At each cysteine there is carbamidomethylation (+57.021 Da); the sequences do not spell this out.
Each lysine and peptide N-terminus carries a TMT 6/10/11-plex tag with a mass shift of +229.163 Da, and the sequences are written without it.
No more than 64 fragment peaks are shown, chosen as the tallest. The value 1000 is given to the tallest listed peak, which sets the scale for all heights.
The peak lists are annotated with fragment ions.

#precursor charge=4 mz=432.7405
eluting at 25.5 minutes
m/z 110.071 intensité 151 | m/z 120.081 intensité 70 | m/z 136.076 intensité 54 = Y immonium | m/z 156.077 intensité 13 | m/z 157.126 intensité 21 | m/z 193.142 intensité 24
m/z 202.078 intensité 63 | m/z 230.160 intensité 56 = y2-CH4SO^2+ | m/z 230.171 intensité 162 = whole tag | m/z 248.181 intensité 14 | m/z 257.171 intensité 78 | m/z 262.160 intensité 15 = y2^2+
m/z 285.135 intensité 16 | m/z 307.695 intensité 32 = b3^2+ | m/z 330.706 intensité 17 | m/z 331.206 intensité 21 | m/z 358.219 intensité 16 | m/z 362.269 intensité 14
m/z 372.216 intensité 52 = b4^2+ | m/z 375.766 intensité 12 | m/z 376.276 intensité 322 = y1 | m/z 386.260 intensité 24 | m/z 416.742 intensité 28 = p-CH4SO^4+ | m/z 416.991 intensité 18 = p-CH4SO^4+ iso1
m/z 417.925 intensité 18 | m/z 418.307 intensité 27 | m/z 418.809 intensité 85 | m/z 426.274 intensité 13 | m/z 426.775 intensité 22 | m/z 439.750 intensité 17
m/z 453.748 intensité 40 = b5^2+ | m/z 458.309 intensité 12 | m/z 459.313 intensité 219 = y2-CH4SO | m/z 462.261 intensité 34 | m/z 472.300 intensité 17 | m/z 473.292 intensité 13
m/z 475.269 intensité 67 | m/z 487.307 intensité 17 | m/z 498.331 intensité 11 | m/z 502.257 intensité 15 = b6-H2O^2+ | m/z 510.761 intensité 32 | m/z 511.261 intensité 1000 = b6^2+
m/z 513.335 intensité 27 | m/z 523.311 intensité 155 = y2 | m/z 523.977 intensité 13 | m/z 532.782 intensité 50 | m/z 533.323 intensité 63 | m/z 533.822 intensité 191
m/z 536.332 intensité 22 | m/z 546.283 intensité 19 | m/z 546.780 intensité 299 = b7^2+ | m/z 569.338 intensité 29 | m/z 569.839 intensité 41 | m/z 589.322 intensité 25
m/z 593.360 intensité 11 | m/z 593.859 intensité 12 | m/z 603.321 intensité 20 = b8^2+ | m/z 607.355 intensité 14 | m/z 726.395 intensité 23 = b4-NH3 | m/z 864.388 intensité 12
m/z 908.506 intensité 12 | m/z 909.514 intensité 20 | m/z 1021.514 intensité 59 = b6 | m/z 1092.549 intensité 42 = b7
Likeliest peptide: IRDEYDAIM[Oxidation]K (prob. 0.99)
Modifications: oxidation on M9 | Elemental formula: C70[13C]8H128N16[15N]2O23S | Calculated monoisotopic mass: 1726.9330 Da | Precursor error: -0.0 ppm | Intensity explained: 63% | Bond coverage: 7 of 9 | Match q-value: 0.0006 | Residues whose order the peaks leave open: I1-D3

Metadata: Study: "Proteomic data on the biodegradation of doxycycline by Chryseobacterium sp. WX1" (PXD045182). Species of origin: Chryseobacterium sp. P567. The sample: strain: WX1; material: cells; time: 24 h; medium: doxycycline degradation medium. Peptides were generated by digestion with trypsin. The instrument in this experiment was Orbitrap Exploris 480; ions were fragmented by HCD.